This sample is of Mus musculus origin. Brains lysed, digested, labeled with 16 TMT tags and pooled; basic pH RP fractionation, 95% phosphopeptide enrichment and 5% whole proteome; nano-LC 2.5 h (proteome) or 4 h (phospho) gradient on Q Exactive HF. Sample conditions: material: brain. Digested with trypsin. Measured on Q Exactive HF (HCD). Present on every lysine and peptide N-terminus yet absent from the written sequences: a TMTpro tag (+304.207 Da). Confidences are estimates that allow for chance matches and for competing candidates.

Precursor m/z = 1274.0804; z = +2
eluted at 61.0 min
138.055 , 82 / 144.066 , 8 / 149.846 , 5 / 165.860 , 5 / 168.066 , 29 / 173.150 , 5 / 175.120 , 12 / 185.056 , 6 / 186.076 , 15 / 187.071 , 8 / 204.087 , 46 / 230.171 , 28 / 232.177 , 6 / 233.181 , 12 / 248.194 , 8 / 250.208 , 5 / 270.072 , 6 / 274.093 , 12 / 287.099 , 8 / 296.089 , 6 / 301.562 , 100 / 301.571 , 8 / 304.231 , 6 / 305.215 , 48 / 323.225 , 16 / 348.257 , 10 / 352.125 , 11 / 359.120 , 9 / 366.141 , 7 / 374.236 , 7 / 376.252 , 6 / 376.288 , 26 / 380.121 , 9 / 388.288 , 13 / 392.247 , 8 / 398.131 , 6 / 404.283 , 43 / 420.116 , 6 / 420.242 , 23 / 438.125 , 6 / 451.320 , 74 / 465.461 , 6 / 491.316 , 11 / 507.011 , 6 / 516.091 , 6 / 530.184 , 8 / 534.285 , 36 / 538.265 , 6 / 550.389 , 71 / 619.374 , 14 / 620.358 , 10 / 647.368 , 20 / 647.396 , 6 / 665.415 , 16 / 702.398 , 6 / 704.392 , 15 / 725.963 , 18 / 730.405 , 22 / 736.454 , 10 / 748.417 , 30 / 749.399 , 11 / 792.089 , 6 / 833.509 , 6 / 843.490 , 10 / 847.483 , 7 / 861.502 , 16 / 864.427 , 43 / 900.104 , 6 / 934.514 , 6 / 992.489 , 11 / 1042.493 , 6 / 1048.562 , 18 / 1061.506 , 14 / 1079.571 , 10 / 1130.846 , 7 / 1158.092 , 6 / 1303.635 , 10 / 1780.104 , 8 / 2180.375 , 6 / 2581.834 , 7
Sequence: VSEEDQS[Phospho]LENS[Phospho]EADVK, probability 99%
Modifications: phosphorylation on S7 and phosphorylation on S11
Formula: C87[13C]14H167N21[15N]4O46P2
Precursor error: +5.5 ppm
Intensity explained: 33%
Cleavages seen: 10 of 15
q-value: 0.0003
Protein match: ATP-binding cassette sub-family A member 2 (Abca2, P41234)
Position in protein: 1321-1336
Protein's organism: Mus musculus
Observed mass: 2546.146 Da
Marked peaks:
451.320 → y1
550.389 → y2
665.415 → y3
736.454 → y4
404.283 → b1
491.316 → b2
620.358 → b3
749.399 → b4
864.427 → b5
992.489 → b6
847.483 → y5-H2O
934.514 → y6-H3PO4
1048.562 → y7-H3PO4
1061.506 → b7-H3PO4
1303.635 → b9-H3PO4
376.288 → a1
305.215 → intact tag